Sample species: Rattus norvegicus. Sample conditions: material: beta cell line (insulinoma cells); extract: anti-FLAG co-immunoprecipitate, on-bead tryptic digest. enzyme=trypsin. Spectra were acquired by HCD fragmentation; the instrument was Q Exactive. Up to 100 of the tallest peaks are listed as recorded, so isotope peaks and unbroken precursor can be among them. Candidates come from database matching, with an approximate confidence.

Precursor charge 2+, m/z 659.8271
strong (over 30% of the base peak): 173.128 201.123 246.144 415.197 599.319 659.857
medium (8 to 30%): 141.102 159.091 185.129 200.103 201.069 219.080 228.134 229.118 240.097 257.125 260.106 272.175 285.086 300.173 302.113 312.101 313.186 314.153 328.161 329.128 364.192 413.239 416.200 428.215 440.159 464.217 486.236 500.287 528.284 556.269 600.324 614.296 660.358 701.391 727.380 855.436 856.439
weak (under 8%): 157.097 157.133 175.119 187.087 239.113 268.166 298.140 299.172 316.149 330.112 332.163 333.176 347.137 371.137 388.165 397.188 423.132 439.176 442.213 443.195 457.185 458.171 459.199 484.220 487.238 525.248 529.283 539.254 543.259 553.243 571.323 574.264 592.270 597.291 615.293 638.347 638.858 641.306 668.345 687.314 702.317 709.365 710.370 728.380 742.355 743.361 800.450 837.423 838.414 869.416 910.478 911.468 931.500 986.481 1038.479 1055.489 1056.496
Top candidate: IWDLAQQMSLN (99%)
Modified residues: none
Formula: C58H91N15O18S
Precursor error: +0.7 ppm
Backbone bonds with an ion: 8 of 10
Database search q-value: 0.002
Neutral mass: 1317.640 Da
Termini: one end was not made by the enzyme
Order taken from the database: I1-W2, L10-N11
Fragment ions:
* 159.091 = immonium W
* 228.134 = y2-H2O
* 229.118 = y2-NH3
* 246.144 = y2
* 272.175 = a2
* 300.173 = b2
* 313.186 = internal-LAQ
* 314.153 = internal-MSL-H2O
* 316.149 = y3-NH3
* 328.161 = internal-AQQ
* 329.128 = internal-QMS-H2O
* 332.163 = internal-MSL
* 333.176 = y3
* 347.137 = internal-QMS
* 388.165 = internal-QQM
* 397.188 = b3-H2O
* 415.197 = b3
* 416.200 = b3 isotope
* 428.215 = internal-DLAQ
* 459.199 = internal-AQQM
* 464.217 = y4
* 486.236 = internal-WDLA
* 487.238 = internal-WDLA isotope
* 500.287 = a4
* 528.284 = b4
* 529.283 = b4 isotope
* 571.323 = a5
* 574.264 = y5-H2O
* 592.270 = y5
* 599.319 = b5
* 600.324 = b5 isotope
* 702.317 = y6-H2O
* 709.365 = b6-H2O
* 727.380 = b6
* 728.380 = b6 isotope
* 837.423 = b7-H2O
* 838.414 = b7-NH3
* 855.436 = b7
* 856.439 = b7 isotope
* 986.481 = b8
* 1055.489 = b9-H2O
* 1056.496 = b9-H2O isotope